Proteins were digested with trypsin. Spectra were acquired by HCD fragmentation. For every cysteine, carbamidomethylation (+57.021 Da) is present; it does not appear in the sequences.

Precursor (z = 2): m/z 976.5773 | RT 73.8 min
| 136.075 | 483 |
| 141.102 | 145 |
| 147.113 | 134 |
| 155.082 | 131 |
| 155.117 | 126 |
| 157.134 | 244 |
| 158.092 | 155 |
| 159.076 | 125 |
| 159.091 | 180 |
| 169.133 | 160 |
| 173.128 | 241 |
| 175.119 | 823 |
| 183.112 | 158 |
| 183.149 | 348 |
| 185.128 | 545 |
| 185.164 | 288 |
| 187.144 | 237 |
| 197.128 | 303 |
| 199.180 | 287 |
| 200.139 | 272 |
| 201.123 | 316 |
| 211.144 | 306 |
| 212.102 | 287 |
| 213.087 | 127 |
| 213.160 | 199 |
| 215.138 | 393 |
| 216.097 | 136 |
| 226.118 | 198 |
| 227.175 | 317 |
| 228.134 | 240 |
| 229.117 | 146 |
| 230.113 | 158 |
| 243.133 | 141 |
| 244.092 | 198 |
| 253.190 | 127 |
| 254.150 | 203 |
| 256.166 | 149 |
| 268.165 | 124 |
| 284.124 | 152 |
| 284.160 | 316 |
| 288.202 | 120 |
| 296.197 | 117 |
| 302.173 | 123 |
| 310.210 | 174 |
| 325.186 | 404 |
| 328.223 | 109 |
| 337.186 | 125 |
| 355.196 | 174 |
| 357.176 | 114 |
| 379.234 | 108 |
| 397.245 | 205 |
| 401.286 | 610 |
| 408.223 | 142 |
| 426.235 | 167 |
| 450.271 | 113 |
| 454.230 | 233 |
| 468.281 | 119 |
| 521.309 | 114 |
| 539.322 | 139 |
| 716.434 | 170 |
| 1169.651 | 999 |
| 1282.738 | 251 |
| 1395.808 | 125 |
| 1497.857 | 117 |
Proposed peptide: LAASLTLLPLNELSDLIR (confidence 99%)
Mods: none | Elemental formula: C88H154N22O27 | Precursor mass error: +2.4 ppm | Cleavages seen: 9 of 17 | Order not shown by the fragments: L1-A2, S4-T6, P9-E12, L13-D15
Assignments: 157.134 (a2), 158.092 (y1-NH3), 175.119 (y1), 185.128 (b2), 212.102 (int(AAS-H2O)), 230.113 (int(AAS)), 256.166 (b3), 284.160 (int(SLT-H2O)), 288.202 (y2), 302.173 (int(SLT)), 310.210 (int(LTL-H2O)), 325.186 (b4-H2O), 328.223 (int(LTL)), 357.176 (int(LNE)), 401.286 (y3), 454.230 (int(PLNE)), 539.322 (b6-H2O), 716.434 (y6), 1169.651 (y10), 1282.738 (y11), 1395.808 (y12)